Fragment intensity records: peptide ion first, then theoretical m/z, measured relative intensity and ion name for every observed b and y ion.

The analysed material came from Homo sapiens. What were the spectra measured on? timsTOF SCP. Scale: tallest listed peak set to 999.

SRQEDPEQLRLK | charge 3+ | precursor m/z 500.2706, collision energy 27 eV
<pre>
244.1404 ... 86 "b2"
308.6379 ... 646 "b5²⁺"
329.2239 ... 325 "y5²⁺"
357.1643 ... 478 "b6²⁺"
416.2980 ... 498 "y3"
442.2716 ... 623 "y7²⁺"
499.7851 ... 266 "y8²⁺"
501.2416 ... 94 "b4"
529.3820 ... 999 "y4"
564.3064 ... 290 "y9²⁺"
616.2686 ... 964 "b5"
620.3074 ... 215 "b10²⁺"
657.4406 ... 490 "y5"
713.3213 ... 204 "b6"
786.4832 ... 329 "y6"
842.3639 ... 333 "b7"
883.5359 ... 372 "y7"
</pre>

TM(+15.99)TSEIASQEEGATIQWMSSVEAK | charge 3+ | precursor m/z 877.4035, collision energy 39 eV
<pre>
620.3250 ... 851 "y6"
679.2967 ... 679 "b6"
704.3505 ... 111 "y13²⁺"
750.3339 ... 999 "b7"
751.3655 ... 259 "y7"
937.4448 ... 900 "y8"
1065.5034 ... 962 "y9"
1279.6351 ... 679 "y11"
</pre>

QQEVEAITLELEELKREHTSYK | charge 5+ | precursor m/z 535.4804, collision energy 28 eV
<pre>
257.1244 ... 613 "b2"
386.1670 ... 506 "b3"
397.2082 ... 329 "y3"
485.2354 ... 715 "b4"
498.2558 ... 582 "y4"
524.7803 ... 999 "y8²⁺"
581.3224 ... 734 "y9²⁺"
614.2780 ... 259 "b5"
635.3148 ... 689 "y5"
645.8437 ... 639 "y10²⁺"
685.3151 ... 468 "b6"
710.3650 ... 417 "y11²⁺"
766.9070 ... 449 "y12²⁺"
798.3992 ... 892 "b7"
831.4283 ... 898 "y13²⁺"
899.4469 ... 285 "b8"
</pre>